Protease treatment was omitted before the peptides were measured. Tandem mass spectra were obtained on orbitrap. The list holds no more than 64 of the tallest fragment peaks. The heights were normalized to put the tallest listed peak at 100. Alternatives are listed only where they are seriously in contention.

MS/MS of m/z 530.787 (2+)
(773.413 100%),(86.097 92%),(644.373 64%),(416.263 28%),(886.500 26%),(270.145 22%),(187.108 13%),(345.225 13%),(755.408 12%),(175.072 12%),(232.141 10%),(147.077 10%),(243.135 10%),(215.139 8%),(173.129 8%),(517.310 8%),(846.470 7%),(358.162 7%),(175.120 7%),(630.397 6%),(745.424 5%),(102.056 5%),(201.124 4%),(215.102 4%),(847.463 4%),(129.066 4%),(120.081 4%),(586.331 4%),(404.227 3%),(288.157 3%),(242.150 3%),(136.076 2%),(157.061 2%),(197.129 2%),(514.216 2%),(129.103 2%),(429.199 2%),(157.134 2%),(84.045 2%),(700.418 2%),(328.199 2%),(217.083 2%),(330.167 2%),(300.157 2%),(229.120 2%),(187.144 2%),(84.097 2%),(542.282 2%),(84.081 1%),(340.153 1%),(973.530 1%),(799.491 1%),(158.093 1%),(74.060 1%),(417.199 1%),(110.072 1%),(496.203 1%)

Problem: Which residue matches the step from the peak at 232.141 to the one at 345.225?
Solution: The gap comes to 113.084. The residue that fits is leucine or isoleucine (L/I), residue mass 113.084.

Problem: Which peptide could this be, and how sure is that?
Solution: SSIEDLALGR (confident)

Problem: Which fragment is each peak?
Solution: y1 175.12 | y2 232.14 | y3 345.23 | y4 416.26 | y6 644.37 | y7 773.41 | y8 886.50 | y9 973.53 | b2 175.07 | b3 288.16 | b4 417.20 | y1-NH3 158.09 | y3-NH3 328.20 | y7-H2O 755.41 | b2-H2O 157.06 | b3-H2O 270.15 | b5-H2O 514.22 | a2 147.08 | internal SI-CO 173.13 | internal SI 201.12 | internal IE-CO 215.14 | internal DL 229.12 | internal ALG 242.15 | internal IE 243.14 | internal DLA 300.16 | internal SIE 330.17 | internal IED-H2O 340.15 | internal IED 358.16 | internal EDLA 429.20 | imm. E-H2O 84.05 | imm. L/I 86.10 | imm. E 102.06

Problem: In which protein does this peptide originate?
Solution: Glycoprotein-N-acetylgalactosamine 3-beta-galactosyltransferase 1 (C1GALT1, Q9NS00), residues 236 to 245.

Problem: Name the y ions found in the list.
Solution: y1, y2, y3, y4, y6, y7, y8 and y9.

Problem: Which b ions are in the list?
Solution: b2, b3 and b4.

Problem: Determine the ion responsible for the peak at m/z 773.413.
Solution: It is y7 at m/z 773.413: the last 7 residues (EDLALGR), charge 1+.